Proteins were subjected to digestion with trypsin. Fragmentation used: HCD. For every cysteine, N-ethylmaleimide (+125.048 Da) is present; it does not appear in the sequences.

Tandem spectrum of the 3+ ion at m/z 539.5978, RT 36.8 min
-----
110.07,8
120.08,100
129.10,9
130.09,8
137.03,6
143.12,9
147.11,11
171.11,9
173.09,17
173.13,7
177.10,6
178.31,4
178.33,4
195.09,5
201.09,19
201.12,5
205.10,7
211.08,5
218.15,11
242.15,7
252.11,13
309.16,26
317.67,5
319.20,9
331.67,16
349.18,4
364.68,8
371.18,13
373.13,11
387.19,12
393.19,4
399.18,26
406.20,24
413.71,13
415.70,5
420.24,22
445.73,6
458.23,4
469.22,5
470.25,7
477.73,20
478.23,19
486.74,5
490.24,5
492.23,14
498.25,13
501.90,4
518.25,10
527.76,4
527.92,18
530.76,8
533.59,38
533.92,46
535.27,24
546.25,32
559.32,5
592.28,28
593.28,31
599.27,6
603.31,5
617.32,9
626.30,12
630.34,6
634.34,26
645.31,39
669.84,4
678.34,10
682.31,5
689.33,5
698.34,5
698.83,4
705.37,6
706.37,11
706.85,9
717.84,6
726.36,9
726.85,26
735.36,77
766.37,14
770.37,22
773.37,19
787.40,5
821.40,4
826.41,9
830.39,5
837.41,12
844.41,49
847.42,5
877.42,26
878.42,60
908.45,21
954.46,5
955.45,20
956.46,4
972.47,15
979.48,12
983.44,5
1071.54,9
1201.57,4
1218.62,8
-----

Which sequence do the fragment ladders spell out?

In neutral form, the 3+ precursor at m/z 539.5978 has a mass of 1615.772 Da.

y-ion series, C-terminus onward, starting at 19.018 (water plus a proton):
y1 147.11: +128.09 = K
y2 218.15: +71.04 = A
y3 319.20: +101.05 = T
y4 420.24: +101.04 = T
y5 535.27: +115.03 = D
y6 634.34: +99.07 = V
y7 787.40: +153.06 = H(+15.99)
y8 844.41: +57.01 = G
y9 972.47: +128.06 = Q
y10 1071.54: +99.07 = V
y11 1218.62: +147.08 = F
Taking the last y ion from MH+ leaves 398.16 = unidentified residues

The b-ion series, read from the N-terminus, with a start of 1.007 (one proton):
b2 205.10: +204.09 = perhaps F + G (order unknown)
b4 399.18: +194.08 = perhaps G + H (order unknown)
b5 546.25: +147.07 = F
b6 645.31: +99.06 = V
b7 773.37: +128.06 = Q
b8 830.39: +57.02 = G
b9 983.44: +153.05 = H(+15.99)

Partial sequence: {204.09}{194.08}FVQGH(+15.99)VDTTAK.

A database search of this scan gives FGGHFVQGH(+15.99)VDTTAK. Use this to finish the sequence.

Gap 204.09 -> FG (204.090)
Gap 194.08 -> GH (194.080)
The whole peptide comes to 1615.774 Da, against 1615.772 measured.

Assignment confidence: 0.90
Ion assignments: 110.07 imm. H | 120.08 imm. F | 129.10 y1-H2O | 130.09 y1-NH3 | 147.11 y1 | 173.09 internal TA | 177.10 a2 | 195.09 internal GH | 201.12 y2-NH3 | 205.10 b2 | 211.08 internal GH(+15.99) | 218.15 y2 | 252.11 internal GGH | 309.16 y6-NH3++ | 317.67 y6++ | 319.20 y3 | 371.18 a4 | 387.19 b7++ | 399.18 b4 | 413.71 y8-H2O++ | 415.70 b8++ | 420.24 y4 | 477.73 y9-H2O++ | 478.23 y9-NH3++ | 486.74 y9++ | 492.23 b9++ | 518.25 y5-NH3 | 527.76 y10-NH3++ | 533.59 prec-H2O+++ | 533.92 prec-NH3+++ | 535.27 y5 | 546.25 b5 | 599.27 b11++ | 617.32 a6 | 634.34 y6 | 645.31 b6 | 678.34 y12++ | 698.34 y13-NH3++ | 706.85 y13++ | 726.36 y14-H2O++ | 735.36 y14++ | 770.37 y7-NH3 | 773.37 b7 | 787.40 y7 | 826.41 y8-H2O | 830.39 b8 | 844.41 y8 | 954.46 y9-H2O | 955.45 y9-NH3 | 972.47 y9 | 983.44 b9 | 1071.54 y10 | 1201.57 y11-NH3 | 1218.62 y11